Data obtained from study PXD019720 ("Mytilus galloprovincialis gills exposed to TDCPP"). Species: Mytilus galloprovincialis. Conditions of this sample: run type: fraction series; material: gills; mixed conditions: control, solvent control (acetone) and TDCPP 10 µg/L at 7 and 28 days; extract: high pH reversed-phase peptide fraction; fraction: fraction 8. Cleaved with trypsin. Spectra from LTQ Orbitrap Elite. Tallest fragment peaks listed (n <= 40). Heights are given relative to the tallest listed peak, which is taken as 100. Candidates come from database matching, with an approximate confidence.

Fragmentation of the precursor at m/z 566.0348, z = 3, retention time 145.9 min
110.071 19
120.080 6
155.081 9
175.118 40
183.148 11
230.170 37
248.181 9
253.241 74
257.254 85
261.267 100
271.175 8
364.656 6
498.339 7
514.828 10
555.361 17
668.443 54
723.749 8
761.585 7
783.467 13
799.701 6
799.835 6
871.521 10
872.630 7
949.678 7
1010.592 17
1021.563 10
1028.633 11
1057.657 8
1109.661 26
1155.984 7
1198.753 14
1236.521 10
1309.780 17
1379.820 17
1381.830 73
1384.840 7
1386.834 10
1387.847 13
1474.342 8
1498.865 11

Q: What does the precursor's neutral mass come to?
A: Evaluating 3 × (m/z − 1.00728) gives 1695.083 Da.

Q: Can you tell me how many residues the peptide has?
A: 11 residues in total.

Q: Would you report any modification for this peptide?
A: Yes. What should be reported: a TMT 6/10/11-plex tag on the N-terminus and a TMT 6/10/11-plex tag on K1.

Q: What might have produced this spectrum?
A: (tmt)-K(tmt)VNLDLGPLLR [secure]

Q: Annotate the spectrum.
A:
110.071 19 ?
120.080 6 ?
155.081 9 ?
175.118 40 y(1)
183.148 11 ?
230.170 37 whole tag
248.181 9 ?
253.241 74 ?
257.254 85 ?
261.267 100 ?
271.175 8 y(2)-NH3
364.656 6 ?
498.339 7 y(4)
514.828 10 b(5)(2+)
555.361 17 y(5)
668.443 54 y(6)
723.749 8 ?
761.585 7 ?
783.467 13 y(7)
799.701 6 ?
799.835 6 ?
871.521 10 ?
872.630 7 ?
949.678 7 ?
1010.592 17 y(9)
1021.563 10 ?
1028.633 11 b(5)
1057.657 8 ?
1109.661 26 y(10)
1155.984 7 ?
1198.753 14 b(7)
1236.521 10 ?
1309.780 17 ?
1379.820 17 ?
1381.830 73 ?
1384.840 7 ?
1386.834 10 ?
1387.847 13 ?
1474.342 8 ?
1498.865 11 ?

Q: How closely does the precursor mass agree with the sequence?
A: By calculation the m/z is 566.0344, which means an error of +0.8 ppm.

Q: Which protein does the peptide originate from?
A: Uncharacterized protein (MGAL_10B072253, A0A8B6ETQ0), residues 103 to 113.

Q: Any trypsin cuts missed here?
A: 1, C-terminal to K1.

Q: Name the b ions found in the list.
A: b5 and b7.